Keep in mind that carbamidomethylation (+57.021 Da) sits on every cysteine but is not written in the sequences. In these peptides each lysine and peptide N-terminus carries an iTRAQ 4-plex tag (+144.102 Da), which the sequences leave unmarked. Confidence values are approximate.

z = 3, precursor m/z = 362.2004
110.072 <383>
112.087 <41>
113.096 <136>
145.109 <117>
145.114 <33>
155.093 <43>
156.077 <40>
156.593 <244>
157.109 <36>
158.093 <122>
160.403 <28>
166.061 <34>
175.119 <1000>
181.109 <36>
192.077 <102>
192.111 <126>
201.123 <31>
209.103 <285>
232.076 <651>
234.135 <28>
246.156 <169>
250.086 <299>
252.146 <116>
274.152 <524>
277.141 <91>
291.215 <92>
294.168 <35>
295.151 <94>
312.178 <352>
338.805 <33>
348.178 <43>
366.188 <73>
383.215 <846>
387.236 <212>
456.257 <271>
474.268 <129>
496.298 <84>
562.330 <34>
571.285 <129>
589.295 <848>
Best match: ELSDIAHR
Chance of being right: 99%
PTMs: only the fixed ones
Monoisotopic mass: 1083.5795 Da
Precursor mass error: -0.1 ppm
Matched intensity: 77%
Backbone bonds with an ion: 7 of 7
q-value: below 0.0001
Order taken from the database: none
Peak identities:
175.119	y1
312.178	y2
156.593	y2^2+
383.215	y3
192.111	y3^2+
496.298	y4
274.152	b1
387.236	b2
474.268	b3
589.295	b4
157.109	y1-H2O
158.093	y1-NH3
294.168	y2-H2O
295.151	y2-NH3
366.188	y3-NH3
456.257	b3-H2O
571.285	b4-H2O
246.156	a1
181.109	int AH-CO
201.123	int LS
209.103	int AH
110.072	imm(H)
112.087	imm(R-NH3)
145.109	tag ion

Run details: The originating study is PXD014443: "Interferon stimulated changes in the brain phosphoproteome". The sample was prepared from Mus musculus. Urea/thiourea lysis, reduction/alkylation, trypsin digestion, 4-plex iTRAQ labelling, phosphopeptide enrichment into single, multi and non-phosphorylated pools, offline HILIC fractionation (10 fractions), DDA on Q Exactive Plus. Conditions of this sample: material: primary astrocytes; extract: singly phosphorylated peptides; fraction: 2. Proteolysis was carried out with trypsin.